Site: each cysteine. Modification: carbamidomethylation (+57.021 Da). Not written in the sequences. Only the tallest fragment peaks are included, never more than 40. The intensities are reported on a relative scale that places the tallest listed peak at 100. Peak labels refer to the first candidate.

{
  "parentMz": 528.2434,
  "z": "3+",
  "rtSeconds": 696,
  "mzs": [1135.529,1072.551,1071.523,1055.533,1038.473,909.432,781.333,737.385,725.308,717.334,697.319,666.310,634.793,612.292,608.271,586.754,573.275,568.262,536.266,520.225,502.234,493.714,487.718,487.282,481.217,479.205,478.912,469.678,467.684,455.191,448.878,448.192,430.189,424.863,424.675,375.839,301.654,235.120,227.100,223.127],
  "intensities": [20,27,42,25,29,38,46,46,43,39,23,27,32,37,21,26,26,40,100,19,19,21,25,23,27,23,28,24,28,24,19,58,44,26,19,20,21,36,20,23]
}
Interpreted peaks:
666.310 → y6
781.333 → y7 +D
909.432 → y8 +K
1038.473 → y9 +E
1135.529 → y10 +P
568.262 → y10 2+
424.863 → y11 3+ +H
448.192 → b3 +FYH
487.282 → y5-CH4SO
717.334 → y7-CH4SO
1071.523 → y10-CH4SO
536.266 → y10-CH4SO 2+
430.189 → b3-H2O
Matches:
* FYHPEKDDGM[Oxidation]LSK (confidence 90%)
PTMs: oxidation on M10
Elemental formula: C70H103N17O23S
Calculated monoisotopic mass: 1581.7133 Da
Backbone bonds with an ion: 6 of 12
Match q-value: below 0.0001
Source protein: Complement C3 (C3, P01027)
Location: 1492-1504
Taxon: Mus musculus
Order not shown by the fragments: F1-Y2, D8-K13

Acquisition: The sample is from Mus musculus. Conditions of this sample: material: spleen macrophages; health: beta-thalassemia; genotype: Hbbth3/+ (heterozygous beta1/beta2 globin deletion). Cleavage enzyme: trypsin. MS/MS acquired on timsTOF Pro 2.